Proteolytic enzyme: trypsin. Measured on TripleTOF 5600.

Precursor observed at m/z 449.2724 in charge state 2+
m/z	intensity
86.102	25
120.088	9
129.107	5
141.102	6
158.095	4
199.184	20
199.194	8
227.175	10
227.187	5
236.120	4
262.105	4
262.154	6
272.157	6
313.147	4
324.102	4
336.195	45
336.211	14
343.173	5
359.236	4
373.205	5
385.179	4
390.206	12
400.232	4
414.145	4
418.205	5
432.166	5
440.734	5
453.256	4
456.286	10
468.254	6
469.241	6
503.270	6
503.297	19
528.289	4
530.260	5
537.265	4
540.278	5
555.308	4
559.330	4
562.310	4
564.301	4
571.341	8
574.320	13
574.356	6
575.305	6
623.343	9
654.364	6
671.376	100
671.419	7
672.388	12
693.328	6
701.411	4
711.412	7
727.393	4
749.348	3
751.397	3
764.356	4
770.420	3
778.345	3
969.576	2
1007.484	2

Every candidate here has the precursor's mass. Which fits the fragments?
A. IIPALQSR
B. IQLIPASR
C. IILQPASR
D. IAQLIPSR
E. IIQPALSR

Chosen: A (IIPALQSR).

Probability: 0.99
Peak assignments: y2+ (262.154) | y3+ (390.206) | y4+ (503.297) | y5+ (574.320) | y6+ (671.376) | y6++ (336.195) | b2+ (227.175) | y1-NH3+ (158.095) | y6-NH3+ (654.364) | a2+ (199.184)